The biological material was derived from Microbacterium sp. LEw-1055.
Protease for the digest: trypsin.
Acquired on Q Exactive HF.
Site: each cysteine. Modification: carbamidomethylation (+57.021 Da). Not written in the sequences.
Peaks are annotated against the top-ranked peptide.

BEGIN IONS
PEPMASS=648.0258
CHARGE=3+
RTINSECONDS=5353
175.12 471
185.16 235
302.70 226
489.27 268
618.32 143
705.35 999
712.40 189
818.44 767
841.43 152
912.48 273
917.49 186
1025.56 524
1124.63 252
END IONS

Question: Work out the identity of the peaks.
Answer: 175.12 (y1); 489.27 (y4); 618.32 (y5); 705.35 (y6); 818.44 (y7); 712.40 (b6); 841.43 (b7); 912.48 (b8); 1025.56 (b9); 1124.63 (b10); 185.16 (a2)

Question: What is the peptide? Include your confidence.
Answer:
1) VLDRLDEALVISEQSVR	99%